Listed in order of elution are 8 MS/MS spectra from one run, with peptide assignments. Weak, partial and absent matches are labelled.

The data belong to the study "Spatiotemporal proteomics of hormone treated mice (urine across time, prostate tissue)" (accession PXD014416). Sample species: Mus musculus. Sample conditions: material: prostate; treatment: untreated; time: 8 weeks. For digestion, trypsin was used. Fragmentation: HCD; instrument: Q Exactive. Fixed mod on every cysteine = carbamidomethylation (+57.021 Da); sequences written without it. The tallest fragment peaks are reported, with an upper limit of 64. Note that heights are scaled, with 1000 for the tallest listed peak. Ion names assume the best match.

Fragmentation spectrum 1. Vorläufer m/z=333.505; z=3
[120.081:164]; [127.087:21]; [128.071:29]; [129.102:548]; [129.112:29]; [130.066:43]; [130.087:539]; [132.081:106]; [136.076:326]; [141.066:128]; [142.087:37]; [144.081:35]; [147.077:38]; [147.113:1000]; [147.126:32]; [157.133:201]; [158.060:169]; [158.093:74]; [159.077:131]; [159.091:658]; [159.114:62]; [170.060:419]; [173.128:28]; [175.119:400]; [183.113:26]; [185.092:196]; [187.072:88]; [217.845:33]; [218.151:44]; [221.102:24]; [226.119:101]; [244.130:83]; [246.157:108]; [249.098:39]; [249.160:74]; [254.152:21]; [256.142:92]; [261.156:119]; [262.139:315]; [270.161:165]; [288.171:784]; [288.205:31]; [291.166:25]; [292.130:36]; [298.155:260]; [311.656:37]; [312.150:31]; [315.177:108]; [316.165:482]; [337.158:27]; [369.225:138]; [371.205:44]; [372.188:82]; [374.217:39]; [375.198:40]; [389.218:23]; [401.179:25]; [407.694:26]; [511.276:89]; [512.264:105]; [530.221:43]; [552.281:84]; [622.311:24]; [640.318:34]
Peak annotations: 175.119 -> y1 +R; 246.157 -> y2 +A; 374.217 -> y3 +Q; 511.276 -> y4 +H; 256.142 -> y4 2+; 640.318 -> y5 +Q[+0.9840]; 407.694 -> y7 2+ +SS; 158.093 -> y1-NH3; 312.150 -> y5-NH3 2+; 254.152 -> b3-H2O; 157.133 -> a2; 129.112 -> immonium R
Ranked matches:
1. ALSSQ[+0.9840]HQAR, probability 80%

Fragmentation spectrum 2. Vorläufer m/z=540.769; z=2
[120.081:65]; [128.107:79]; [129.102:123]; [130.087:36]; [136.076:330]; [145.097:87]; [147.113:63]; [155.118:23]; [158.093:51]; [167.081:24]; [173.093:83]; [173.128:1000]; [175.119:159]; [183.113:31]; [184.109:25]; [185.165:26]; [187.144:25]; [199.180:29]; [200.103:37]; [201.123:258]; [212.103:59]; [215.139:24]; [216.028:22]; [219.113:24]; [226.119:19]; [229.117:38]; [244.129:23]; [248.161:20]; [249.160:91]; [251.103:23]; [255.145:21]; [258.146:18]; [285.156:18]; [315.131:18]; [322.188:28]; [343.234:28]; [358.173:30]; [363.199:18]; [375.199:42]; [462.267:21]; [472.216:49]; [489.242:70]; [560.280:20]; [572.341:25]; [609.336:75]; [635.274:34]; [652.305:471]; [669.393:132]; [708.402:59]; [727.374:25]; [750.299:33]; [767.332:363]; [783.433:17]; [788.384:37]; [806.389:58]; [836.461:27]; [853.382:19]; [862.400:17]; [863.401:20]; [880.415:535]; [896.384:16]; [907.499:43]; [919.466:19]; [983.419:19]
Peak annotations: 175.119 -> y1 +R; 375.199 -> y3 +GE[+14.0157]; 489.242 -> y4 +N; 652.305 -> y5 +Y; 767.332 -> y6 +D; 880.415 -> y7 +I; 201.123 -> b2 +TV; 158.093 -> y1-NH3; 358.173 -> y3-NH3; 472.216 -> y4-NH3; 635.274 -> y5-NH3; 750.299 -> y6-NH3; 862.400 -> y7-H2O; 183.113 -> b2-H2O; 173.128 -> a2; 229.117 -> internal-ID; 315.131 -> internal-NGE[+14.0157]; 136.076 -> immonium Y
Ranked matches:
1. TVIDYNGE[+14.0157]R, probability 90%
Mods: methylation on E8 | Chemical formula: C46H73N13O17 | Calculated monoisotopic mass: 1079.5247 Da | Protein: Protein disulfide-isomerase (P4hb, P09103) | Protein positions: 455-463 | Residues the ladder does not order: T1-V2, G7-E8

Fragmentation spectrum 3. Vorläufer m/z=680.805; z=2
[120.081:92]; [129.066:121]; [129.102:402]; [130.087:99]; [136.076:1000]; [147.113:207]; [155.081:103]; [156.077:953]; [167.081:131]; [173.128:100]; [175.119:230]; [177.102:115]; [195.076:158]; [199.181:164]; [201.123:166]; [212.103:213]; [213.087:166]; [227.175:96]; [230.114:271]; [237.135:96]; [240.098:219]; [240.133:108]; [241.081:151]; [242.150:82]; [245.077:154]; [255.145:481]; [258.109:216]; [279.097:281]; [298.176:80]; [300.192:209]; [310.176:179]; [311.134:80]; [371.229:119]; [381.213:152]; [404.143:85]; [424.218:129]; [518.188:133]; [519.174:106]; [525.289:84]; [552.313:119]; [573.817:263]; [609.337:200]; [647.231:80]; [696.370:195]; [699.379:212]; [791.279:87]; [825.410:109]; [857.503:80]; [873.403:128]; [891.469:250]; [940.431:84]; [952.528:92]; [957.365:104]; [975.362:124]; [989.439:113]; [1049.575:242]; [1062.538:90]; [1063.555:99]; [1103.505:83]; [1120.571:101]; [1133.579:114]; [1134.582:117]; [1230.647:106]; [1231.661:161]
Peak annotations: 156.077 -> y1 +H; 255.145 -> y2 +V; 552.313 -> y5 +PSI; 609.337 -> y6 +G; 696.370 -> y7 +S; 825.410 -> y8 +E; 940.431 -> y9 +D; 1103.505 -> y10 +Y; 258.109 -> b2 +QE; 237.135 -> y2-H2O; 240.098 -> b2-H2O; 241.081 -> b2-NH3; 404.143 -> b3-NH3; 518.188 -> b4-H2O; 519.174 -> b4-NH3; 647.231 -> b5-H2O; 791.279 -> b7-H2O; 975.362 -> b9-H2O; 230.114 -> a2; 155.081 -> internal-GP; 173.128 -> internal-SI-CO; 201.123 -> internal-SI; 245.077 -> internal-DE; 279.097 -> internal-YD; 298.176 -> internal-PSI; 300.192 -> internal-SIV; 136.076 -> immonium Y
Ranked matches:
1. QEYDESGPSIVH, probability 99%
Mods: none | Chemical formula: C58H85N15O23 | Calculated monoisotopic mass: 1359.5943 Da | Residues the ladder does not order: Q1-E2, P8-I10

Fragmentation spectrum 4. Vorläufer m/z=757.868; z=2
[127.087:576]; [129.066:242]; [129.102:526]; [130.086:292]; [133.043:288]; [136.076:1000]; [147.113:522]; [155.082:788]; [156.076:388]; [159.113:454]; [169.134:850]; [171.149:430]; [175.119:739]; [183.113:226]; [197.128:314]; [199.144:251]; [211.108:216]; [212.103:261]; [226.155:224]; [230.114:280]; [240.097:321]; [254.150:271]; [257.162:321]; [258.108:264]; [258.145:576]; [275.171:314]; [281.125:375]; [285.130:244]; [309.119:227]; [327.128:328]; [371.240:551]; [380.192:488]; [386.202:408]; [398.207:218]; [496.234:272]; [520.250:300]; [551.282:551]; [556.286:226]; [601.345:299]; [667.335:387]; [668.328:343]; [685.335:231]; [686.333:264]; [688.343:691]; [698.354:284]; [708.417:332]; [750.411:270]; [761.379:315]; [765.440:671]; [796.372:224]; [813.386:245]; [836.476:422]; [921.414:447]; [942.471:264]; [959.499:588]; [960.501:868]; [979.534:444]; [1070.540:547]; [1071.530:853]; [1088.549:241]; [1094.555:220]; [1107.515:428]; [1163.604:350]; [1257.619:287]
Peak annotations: 175.119 -> y1 +R; 708.417 -> y6; 765.440 -> y7 +G; 836.476 -> y8 +A; 979.534 -> y9 +E[+14.0157]; 1094.555 -> y10 +D; 1257.619 -> y11 +Y; 258.108 -> b2 +QE; 240.097 -> b2-H2O; 230.114 -> a2; 136.076 -> immonium Y
Ranked matches:
1. QEYDE[+14.0157]AGPSIVHR, probability 90%
Mods: methylation on E5 | Chemical formula: C65H99N19O23 | Calculated monoisotopic mass: 1513.7161 Da | Residues the ladder does not order: Q1-E2, P8-H12

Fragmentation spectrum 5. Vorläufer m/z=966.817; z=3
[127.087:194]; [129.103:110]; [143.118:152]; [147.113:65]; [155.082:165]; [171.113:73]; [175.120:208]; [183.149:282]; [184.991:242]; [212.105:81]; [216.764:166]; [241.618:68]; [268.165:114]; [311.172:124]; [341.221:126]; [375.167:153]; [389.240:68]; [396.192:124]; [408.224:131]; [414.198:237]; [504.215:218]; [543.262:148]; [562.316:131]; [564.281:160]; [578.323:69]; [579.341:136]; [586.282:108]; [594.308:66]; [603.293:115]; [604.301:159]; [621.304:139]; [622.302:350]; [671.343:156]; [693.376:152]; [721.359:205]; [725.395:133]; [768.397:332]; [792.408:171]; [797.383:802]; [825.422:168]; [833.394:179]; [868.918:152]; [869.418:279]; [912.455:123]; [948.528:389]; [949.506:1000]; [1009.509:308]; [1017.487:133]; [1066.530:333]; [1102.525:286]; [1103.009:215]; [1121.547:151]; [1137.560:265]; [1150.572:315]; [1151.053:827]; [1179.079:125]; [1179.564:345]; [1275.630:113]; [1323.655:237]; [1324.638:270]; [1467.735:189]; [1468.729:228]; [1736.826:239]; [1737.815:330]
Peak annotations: 175.120 -> y1 +R; 1102.525 -> y25 2+; 1151.053 -> y26 2+ +P; 1179.564 -> y27 2+ +G; 171.113 -> b2 +GL; 693.376 -> b8; 1121.547 -> y13-H2O; 1736.826 -> y19-NH3; 868.918 -> y19-NH3 2+; 1275.630 -> y29-H2O 2+; 311.172 -> b4-H2O; 408.224 -> b5-H2O; 578.323 -> b7-H2O; 143.118 -> a2; 268.165 -> internal-GPI; 869.418 -> y19-NH3 2+ M+1; 1737.815 -> y19-NH3 M+1
Ranked matches:
1. GLTGPIGPPGPAGANGEKGEVGPPGPSGSTGAR at M+2, probability 55%

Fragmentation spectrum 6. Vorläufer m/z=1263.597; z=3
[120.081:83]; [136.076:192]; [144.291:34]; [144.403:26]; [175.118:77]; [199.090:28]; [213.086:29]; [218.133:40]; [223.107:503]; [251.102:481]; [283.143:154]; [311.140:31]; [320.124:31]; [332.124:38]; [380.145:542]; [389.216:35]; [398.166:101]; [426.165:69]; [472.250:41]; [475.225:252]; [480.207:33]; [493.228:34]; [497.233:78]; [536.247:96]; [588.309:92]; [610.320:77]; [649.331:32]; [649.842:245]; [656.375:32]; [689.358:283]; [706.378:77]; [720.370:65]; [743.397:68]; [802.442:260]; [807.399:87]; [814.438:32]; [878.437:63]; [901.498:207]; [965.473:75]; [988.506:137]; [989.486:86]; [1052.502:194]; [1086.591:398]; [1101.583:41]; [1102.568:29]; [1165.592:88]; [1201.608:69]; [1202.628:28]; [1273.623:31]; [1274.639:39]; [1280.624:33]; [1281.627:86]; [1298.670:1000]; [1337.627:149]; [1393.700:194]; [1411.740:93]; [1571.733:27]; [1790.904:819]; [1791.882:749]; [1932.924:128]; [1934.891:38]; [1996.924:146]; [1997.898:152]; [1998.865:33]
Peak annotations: 175.118 -> y1 +R; 475.225 -> y4 +GNE; 588.309 -> y5 +I; 689.358 -> y6 +T; 802.442 -> y7 +I; 901.498 -> y8 +V; 1086.591 -> y10 +GQ; 1201.608 -> y11 +D; 1298.670 -> y12 +P; 649.842 -> y12 2+; 1411.740 -> y13 +L; 706.378 -> y13 2+; 1790.904 -> y16 +SYE; 1998.865 -> b19; 1281.627 -> y12-NH3; 1934.891 -> b19-CH4SO; 213.086 -> internal-PD; 223.107 -> internal-SY-CO; 251.102 -> internal-SY; 320.124 -> internal-M[+15.9949]AT; 380.145 -> internal-SYE; 398.166 -> internal-PDGQ; 493.228 -> internal-SYEL; 497.233 -> internal-PDGQV; 610.320 -> internal-PDGQVI; 120.081 -> immonium F; 136.076 -> immonium Y
Ranked matches:
1. ALDFENEM[+15.9949]ATAASSSSLEKSYELPDGQVITIGNER, probability 90%
Mods: oxidation on M8 | Chemical formula: C160H254N42O62S | Calculated monoisotopic mass: 3787.7734 Da | Residues the ladder does not order: A1-K19, S20-E22, G26-Q27, G32-E34

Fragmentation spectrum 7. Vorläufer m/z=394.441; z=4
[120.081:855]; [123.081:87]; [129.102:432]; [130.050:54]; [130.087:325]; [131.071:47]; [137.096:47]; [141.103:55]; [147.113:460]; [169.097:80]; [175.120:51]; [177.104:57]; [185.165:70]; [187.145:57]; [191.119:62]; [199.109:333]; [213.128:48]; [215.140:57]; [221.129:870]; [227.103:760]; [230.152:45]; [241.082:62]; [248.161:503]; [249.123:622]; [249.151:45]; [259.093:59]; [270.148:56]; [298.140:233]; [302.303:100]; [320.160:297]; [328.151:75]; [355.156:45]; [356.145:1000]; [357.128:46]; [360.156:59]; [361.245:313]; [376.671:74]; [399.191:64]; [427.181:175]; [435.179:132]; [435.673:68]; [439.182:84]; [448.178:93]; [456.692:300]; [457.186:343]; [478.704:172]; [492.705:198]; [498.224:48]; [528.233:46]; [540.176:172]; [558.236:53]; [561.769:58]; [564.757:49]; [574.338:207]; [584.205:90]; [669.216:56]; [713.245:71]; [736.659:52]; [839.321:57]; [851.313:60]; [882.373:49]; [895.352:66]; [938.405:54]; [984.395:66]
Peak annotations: 147.113 -> y1 +K; 248.161 -> y2 +T; 361.245 -> y3 +L; 249.123 -> b2 +TF; 320.160 -> b3 +A; 584.205 -> b5 +PE[+37.9469]; 713.245 -> b6 +E; 984.395 -> b9 +ISA; 129.102 -> y1-H2O; 130.087 -> y1-NH3; 230.152 -> y2-H2O; 895.352 -> b8-H2O; 221.129 -> a2; 141.103 -> internal-AP-CO; 169.097 -> internal-AP; 187.145 -> internal-LT-CO; 215.140 -> internal-LT; 120.081 -> immonium F
Ranked matches:
1. TFAPEEISAMVLTK + a calcium ion in place of two protons (+37.947 Da) (site open), probability 90%
Protein: Endoplasmic reticulum chaperone BiP (Hspa5, P20029) | Protein positions: 140-153

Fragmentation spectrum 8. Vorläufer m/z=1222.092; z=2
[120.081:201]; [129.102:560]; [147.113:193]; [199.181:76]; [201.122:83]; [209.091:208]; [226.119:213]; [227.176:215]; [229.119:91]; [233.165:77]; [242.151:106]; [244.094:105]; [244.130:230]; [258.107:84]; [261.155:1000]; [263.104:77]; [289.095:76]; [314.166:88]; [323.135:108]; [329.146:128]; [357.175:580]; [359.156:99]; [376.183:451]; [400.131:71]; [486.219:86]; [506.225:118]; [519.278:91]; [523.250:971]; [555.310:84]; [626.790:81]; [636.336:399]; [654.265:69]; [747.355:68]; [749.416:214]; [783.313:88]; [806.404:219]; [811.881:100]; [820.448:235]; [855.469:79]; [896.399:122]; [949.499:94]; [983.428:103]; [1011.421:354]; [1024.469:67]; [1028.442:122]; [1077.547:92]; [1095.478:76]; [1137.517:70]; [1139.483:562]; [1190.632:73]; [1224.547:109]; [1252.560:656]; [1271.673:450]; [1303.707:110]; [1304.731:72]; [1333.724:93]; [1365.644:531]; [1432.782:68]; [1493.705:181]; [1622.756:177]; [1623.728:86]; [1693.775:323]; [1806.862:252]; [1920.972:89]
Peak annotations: 147.113 -> y1 +K; 261.155 -> y2 +N; 376.183 -> y3 +D; 523.250 -> y4 +F; 636.336 -> y5 +I; 749.416 -> y6 +L; 820.448 -> y7 +A; 949.499 -> y8 +E; 1077.547 -> y9 +Q; 1190.632 -> y10 +I; 1303.707 -> y11 +L; 229.119 -> b2 +ID; 357.175 -> b3 +Q; 1011.421 -> b8; 1139.483 -> b9 +Q; 1252.560 -> b10 +L; 626.790 -> b10 2+; 1365.644 -> b11 +I; 1493.705 -> b12 +Q; 747.355 -> b12 2+; 1622.756 -> b13 +E; 811.881 -> b13 2+; 1693.775 -> b14 +A; 1806.862 -> b15 +L; 129.102 -> y1-H2O; 244.130 -> y2-NH3; 359.156 -> y3-NH3; 506.225 -> y4-NH3; 201.122 -> a2; 983.428 -> a8; 199.181 -> internal-LI-CO; 227.176 -> internal-LI; 242.151 -> internal-QL; 244.094 -> internal-DQ; 258.107 -> internal-QE; 263.104 -> internal-FD; 329.146 -> internal-QEA; 486.219 -> internal-DQLE; 120.081 -> immonium F
Ranked matches:
1. IDQLECDHQLIQEALIFDNK at M+1, probability 90%
Mods: only the fixed ones | Chemical formula: C106H168N28O36S | Calculated monoisotopic mass: 2441.1897 Da | Protein: Alpha-actinin-1 (Actn1, Q7TPR4) | Protein positions: 685-704 | Residues the ladder does not order: I1-D2, L4-H8